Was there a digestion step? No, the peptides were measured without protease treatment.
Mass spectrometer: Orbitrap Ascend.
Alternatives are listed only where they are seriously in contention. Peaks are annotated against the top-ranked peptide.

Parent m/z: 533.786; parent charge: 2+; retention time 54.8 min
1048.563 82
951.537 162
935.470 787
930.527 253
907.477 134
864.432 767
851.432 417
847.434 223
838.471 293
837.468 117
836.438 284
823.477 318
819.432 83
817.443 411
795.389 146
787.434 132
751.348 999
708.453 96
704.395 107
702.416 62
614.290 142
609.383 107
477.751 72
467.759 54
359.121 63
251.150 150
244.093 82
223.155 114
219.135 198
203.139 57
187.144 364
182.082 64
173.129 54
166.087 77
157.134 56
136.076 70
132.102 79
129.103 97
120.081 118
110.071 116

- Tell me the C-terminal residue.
  Residue: leucine or isoleucine (L/I).

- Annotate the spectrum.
  132.102 = y1 | 203.139 = y2 | 609.383 = y5 | 708.453 = y6 | 823.477 = y7 | 951.537 = y8 | 244.093 = b2 | 359.121 = b3 | 614.290 = b5 | 751.348 = b6 | 864.432 = b7 | 935.470 = b8 | 467.759 = y8-NH3(2+) | 836.438 = a7 | 907.477 = a8 | 223.155 = HL-CO internal | 251.150 = HL internal | 110.071 = imm(H)

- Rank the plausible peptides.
  DQDVRHLAL - 0.99